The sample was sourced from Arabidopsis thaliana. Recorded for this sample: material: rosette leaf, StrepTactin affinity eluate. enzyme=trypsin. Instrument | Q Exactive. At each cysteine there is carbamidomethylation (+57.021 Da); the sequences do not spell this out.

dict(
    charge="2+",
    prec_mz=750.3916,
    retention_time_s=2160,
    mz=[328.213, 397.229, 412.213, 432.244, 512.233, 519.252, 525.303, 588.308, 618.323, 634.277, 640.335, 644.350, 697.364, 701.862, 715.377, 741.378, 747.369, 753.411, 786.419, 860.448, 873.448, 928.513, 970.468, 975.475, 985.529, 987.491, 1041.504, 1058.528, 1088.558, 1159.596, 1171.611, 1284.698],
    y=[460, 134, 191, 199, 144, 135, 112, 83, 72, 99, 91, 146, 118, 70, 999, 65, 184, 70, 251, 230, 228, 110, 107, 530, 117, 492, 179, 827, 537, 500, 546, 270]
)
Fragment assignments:
519.25: y5
525.30: b5
634.28: y6
640.34: b6
644.35: y12(2+)
701.86: y13(2+)
741.38: parent-H2O(2+)
747.37: y7
753.41: b7
860.45: y8
975.48: y9
1088.56: y10
1159.60: y11
Top candidate: PDKAIDLIDEAGSR
Conf.: firm
Competing matches: none
Elemental formula: C63H106N18O24
Calculated monoisotopic mass: 1498.7627 Da
Precursor mass error: +3.9 ppm
Matched intensity: 33%
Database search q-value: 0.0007
Specificity: one end was not made by the enzyme